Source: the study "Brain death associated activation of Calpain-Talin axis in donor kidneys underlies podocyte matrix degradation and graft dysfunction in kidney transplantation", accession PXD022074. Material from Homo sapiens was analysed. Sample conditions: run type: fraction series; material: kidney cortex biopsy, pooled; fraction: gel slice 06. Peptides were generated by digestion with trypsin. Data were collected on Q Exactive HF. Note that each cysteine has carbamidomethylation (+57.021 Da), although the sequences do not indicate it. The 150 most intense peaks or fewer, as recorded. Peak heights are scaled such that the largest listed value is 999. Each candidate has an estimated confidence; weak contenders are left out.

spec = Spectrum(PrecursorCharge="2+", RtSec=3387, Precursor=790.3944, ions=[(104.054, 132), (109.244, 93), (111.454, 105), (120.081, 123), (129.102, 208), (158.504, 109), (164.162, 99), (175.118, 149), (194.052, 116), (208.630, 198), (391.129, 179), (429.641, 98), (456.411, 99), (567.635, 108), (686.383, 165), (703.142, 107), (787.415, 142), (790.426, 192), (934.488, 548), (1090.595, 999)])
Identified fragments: 104.054 immonium M; 120.081 immonium F; 175.118 y1; 391.129 b4; 686.383 y6; 934.488 y8; 1090.595 y10
Ranking:
* SDMGVGVFTPTIEAR | 90%
Molecular formula: C68H110N18O23S; Precursor error: +1.9 ppm; Matched intensity: 58%; Cleavages seen: 5 of 14; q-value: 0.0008; Protein match: Receptor-type tyrosine-protein phosphatase F (PTPRF, P10586); Residues: 586-600; Neutral mass: 1578.774 Da; Residues the ladder does not order: S1-G4, G6-V7, F8-T9, P10-A14